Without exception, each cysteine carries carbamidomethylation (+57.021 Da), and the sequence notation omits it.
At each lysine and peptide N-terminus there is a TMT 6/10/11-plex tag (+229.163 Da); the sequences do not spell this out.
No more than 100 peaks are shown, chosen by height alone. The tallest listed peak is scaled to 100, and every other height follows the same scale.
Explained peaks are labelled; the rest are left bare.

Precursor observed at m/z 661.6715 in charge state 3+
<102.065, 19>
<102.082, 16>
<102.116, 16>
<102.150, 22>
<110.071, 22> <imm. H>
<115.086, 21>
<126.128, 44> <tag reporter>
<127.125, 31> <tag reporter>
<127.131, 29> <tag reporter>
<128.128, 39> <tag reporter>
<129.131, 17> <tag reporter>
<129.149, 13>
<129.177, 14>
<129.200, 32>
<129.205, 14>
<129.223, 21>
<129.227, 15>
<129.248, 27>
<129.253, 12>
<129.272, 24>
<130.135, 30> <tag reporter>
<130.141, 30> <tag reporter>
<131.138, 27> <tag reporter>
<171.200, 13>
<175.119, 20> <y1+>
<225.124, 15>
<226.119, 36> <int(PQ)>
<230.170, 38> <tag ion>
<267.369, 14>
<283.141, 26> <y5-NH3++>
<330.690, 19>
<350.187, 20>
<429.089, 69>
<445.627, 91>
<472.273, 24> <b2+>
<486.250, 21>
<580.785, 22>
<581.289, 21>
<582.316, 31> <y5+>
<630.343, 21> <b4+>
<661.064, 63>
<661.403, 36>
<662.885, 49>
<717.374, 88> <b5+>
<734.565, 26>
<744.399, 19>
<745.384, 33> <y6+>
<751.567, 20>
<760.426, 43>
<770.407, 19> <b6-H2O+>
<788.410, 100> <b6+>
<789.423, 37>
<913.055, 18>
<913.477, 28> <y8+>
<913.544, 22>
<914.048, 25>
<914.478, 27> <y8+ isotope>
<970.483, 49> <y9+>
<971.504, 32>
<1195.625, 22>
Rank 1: QNTGSAPQGPAYHGVNR [high]
Calculated mass: 1981.9921 Da
Mass error: +0.3 ppm
Share of listed intensity explained: 45%
Bonds covered: 9 of 16
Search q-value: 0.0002
Taxon: Rattus norvegicus
Residues whose order the peaks leave open: Q1-N2, T3-G4, P7-Q8, P10-A11, H13-N16

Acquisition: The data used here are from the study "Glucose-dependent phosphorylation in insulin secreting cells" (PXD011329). Origin (species): Rattus norvegicus. The sample: strain: INS-1E; material: cell lysate; medium: Krebs-Ringer bicarbonate HEPES buffer; multiplexed conditions: high glucose 16.7 mM and low glucose 2.5 mM at 5, 30 and 60 min. Proteins were digested with trypsin. Run on LTQ Orbitrap Elite.